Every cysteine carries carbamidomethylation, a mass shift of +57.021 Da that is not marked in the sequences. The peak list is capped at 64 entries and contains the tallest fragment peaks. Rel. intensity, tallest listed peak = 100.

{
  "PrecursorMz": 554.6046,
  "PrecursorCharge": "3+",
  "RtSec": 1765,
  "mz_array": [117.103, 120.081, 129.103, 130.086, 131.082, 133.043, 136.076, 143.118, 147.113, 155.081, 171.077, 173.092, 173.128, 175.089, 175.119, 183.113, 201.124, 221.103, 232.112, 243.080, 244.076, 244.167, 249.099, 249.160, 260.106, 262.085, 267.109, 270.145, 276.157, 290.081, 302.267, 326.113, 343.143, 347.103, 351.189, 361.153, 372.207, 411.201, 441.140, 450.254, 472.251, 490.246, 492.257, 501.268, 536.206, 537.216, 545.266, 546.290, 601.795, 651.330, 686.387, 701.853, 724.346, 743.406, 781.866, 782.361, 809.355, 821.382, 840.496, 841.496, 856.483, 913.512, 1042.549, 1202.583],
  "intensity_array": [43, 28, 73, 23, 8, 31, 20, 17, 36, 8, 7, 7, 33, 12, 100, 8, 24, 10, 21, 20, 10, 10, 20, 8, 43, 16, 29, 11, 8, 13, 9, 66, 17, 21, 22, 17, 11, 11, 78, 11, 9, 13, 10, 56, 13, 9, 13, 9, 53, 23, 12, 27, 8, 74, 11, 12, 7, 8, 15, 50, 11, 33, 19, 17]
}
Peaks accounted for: 147.113 -> y1 +K; 276.157 -> y2 +E; 501.268 -> y5 +PGA; 686.387 -> y7 +GK; 743.406 -> y8 +G; 372.207 -> y8(2+); 856.483 -> y9 +I; 913.512 -> y10 +G; 1042.549 -> y11 +E; 1202.583 -> y12 +C; 601.795 -> y12(2+); 651.330 -> y13(2+) +V; 701.853 -> y14(2+) +T; 781.866 -> y15(2+) +C; 260.106 -> b2 +VC; 361.153 -> b3 +T; 129.103 -> y1-18; 130.086 -> y1-17; 343.143 -> b3-18; 232.112 -> a2; 347.103 -> internal-CEG; 133.043 -> immonium C(cam); 782.361 -> y15(2+) 13C
Proposed peptide: VCTVCEGIGGKPGAEK [confident, 99%]
Formula: C68H116N20O24S2; Theoretical neutral mass: 1660.7913 Da; Error: +0.4 ppm; Explained intensity: 44%; Cleavages seen: 12 of 15; Source protein: Heat shock protein 40 (Hsp, D7FQK4); Protein positions: 162-177; Taxon: Ectocarpus siliculosus

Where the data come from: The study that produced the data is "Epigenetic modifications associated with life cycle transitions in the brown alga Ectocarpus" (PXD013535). The sample originates from Ectocarpus siliculosus. The sample: strain: Ec32; material: histones from isolated nuclei; extract: acid-extracted histones, SDS-PAGE gel band, protease digest. The enzyme used for digestion was trypsin. The mass spectrometer used was Q Exactive HF-X, with HCD as the fragmentation method.